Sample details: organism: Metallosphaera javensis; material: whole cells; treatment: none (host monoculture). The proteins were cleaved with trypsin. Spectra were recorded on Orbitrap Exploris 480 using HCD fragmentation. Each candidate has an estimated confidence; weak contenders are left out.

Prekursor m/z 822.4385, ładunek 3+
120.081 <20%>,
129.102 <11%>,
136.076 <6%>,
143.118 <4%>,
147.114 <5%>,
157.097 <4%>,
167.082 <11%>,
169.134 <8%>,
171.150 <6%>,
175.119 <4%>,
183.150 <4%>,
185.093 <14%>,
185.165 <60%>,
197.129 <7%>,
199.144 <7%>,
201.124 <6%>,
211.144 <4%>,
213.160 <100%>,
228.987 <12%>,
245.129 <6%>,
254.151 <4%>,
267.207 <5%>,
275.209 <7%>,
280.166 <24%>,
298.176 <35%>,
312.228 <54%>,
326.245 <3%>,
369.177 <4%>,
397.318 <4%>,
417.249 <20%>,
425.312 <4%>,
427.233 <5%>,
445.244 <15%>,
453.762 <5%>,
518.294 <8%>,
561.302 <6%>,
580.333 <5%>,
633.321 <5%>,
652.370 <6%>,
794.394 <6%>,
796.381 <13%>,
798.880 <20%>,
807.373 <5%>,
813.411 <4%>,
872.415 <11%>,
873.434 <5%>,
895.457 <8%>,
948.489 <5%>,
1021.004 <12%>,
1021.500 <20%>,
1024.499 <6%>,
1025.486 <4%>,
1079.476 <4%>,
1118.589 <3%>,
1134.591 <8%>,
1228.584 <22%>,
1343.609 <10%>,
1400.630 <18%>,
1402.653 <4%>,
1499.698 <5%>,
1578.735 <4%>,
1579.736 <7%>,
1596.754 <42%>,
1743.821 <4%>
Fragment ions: 213.160 b2; 185.165 a2; 312.228 b3; 1596.754 y14; 298.176 int. LPS; 280.166 int. LPS-H2O; 1228.584 y10; 798.880 y14^2; 120.081 imm(F); 1021.500 y18^2 isotope; 1400.630 y12; 445.244 int. PSLF; 185.093 int. PS; 796.381 y6; 1021.004 y18^2; 872.415 y15^2; 167.082 int. PS-H2O; 129.102 y1-H2O; 1343.609 y11; 518.294 y4; 169.134 int. PV-CO; 895.457 y7; 199.144 int. VV; 1579.736 y14-NH3; 197.129 int. PV; 275.209 y2; 201.124 int. SL; 1024.499 y8; 245.129 int. FP; 136.076 imm(Y); 171.150 int. VV-CO; 1499.698 y13; 147.114 y1; 633.321 y5; 1743.821 y15; 369.177 int. PVGN[Deamidated]; 254.151 int. PVG; 183.150 int. LP-CO; 425.312 b4; 1578.735 y14-H2O; 157.097 int. VG; 211.144 int. LP; 397.318 a4
Best hit: LVVLPSLFPVGN[Deamidated]GFEVYDNEKK
ID confidence: 0.99
Other possibilities: -
Elemental formula: C116H177N25O34; Monoisotopic mass: 2464.2890 Da; Error: +1.9 ppm; Explained intensity: 84%; Backbone bonds with an ion: 16 of 21; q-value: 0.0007; Measured neutral mass: 2464.294 Da; Stretches of unproven order: L1-V2, P5-L7, G13-F14, N19-E20